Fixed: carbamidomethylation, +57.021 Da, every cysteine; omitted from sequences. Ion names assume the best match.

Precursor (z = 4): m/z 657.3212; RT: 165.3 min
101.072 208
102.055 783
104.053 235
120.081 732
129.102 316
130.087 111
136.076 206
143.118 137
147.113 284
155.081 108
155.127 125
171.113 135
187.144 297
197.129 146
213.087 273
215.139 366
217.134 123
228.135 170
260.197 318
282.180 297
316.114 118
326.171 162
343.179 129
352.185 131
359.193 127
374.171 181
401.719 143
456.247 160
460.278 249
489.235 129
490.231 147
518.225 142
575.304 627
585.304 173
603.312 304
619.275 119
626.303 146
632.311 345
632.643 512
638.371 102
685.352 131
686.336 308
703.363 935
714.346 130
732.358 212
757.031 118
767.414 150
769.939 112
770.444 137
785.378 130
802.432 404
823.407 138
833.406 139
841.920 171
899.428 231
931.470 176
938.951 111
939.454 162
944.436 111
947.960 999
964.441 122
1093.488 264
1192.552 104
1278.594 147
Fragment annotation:
147.113,y1+ +K
260.197,y2+ +L
460.278,y4+ +AE
575.304,y5+ +D
703.363,y6+ +Q
352.185,y6++
802.432,y7+ +V
401.719,y7++
931.470,y8+ +E
1278.594,y11+ +SEM
785.378,y13++ +YK
841.920,y14++ +L
899.428,y15++ +D
947.960,y16++ +P
632.311,y16+++
215.139,b2+ +IT
359.193,b4+ +SG
456.247,b5+ +P
603.312,b6+ +F
732.358,b7+ +E
944.436,b9+ +PD
129.102,y1-H2O+
130.087,y1-NH3+
685.352,y6-H2O+
686.336,y6-NH3+
343.179,y6-H2O++
833.406,y14-NH3++
938.951,y16-H2O++
939.454,y16-NH3++
197.129,b2-H2O+
585.304,b6-H2O+
714.346,b7-H2O+
187.144,a2+
155.081,int GP
213.087,int PD
228.135,int VQ
316.114,int DAE
326.171,int PDL
374.171,int PFE
489.235,int PDLY
101.072,immonium Q
102.055,immonium E
104.053,immonium M
120.081,immonium F
136.076,immonium Y
632.643,y16+++ M+1
Interpretation: ITSGPFEPDLYKSEMEVQDAELK
Assignment confidence: confident
Molecular formula: C116H180N26O41S
Calculated monoisotopic mass: 2625.2520 Da
Mass error: +1.4 ppm
Explained intensity: 83%
Cleavages seen: 16 of 22
Protein's organism: Homo sapiens
Neutral mass: 2625.256 Da
Residues the ladder does not order: I1-T2, S3-G4, Y11-K12, S13-M15, A20-E21

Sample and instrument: Sampled organism(s): Homo sapiens. Recorded for this sample: material: cells; strain: 143B.TK- and its rho0 derivative (mixed); method: SILAC labelling, Q Exactive; silac mix: rho0 cells versus parental 143B.TK- cells. Proteolysis: trypsin. Fragmentation | HCD.